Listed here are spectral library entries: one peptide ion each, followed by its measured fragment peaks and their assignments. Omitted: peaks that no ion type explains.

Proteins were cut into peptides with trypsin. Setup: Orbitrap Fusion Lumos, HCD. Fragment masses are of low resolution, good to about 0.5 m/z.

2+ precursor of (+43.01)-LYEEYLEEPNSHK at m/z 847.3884
1. 284.12 ... 139 "y2+"
2. 320.14 ... 432 "b2+"
3. 371.13 ... 118 "y3+"
4. 449.23 ... 367 "b3+"
5. 450.26 ... 126 "b3+ iso1"
6. 564.41 ... 106 "y5-H2O+"
7. 565.32 ... 175 "y5-NH3+"
8. 578.31 ... 477 "b4+"
9. 579.27 ... 108 "b4+ iso1"
10. 582.38 ... 999 "y5+"
11. 583.32 ... 146 "y5+ iso1"
12. 711.32 ... 353 "y6+"
13. 712.42 ... 86 "y6+ iso1"
14. 741.30 ... 240 "b5+"
15. 822.37 ... 118 "y7-H2O+"
16. 838.60 ... 118 "prec-H2O++"
17. 840.43 ... 762 "y7+"
18. 841.46 ... 313 "y7+ iso1"
19. 935.43 ... 73 "y8-H2O+"
20. 953.53 ... 571 "y8+"
21. 954.49 ... 183 "y8+ iso1"
22. 1116.63 ... 744 "y9+"
23. 1117.57 ... 372 "y9+ iso1"
24. 1227.60 ... 126 "y10-H2O+"
25. 1245.58 ... 322 "y10+"
26. 1246.60 ... 292 "y10+ iso1"
27. 1374.68 ... 331 "y11+"
28. 1375.65 ... 205 "y11+ iso1"
29. 1537.71 ... 71 "y12+"
Assignment confidence: high, 90%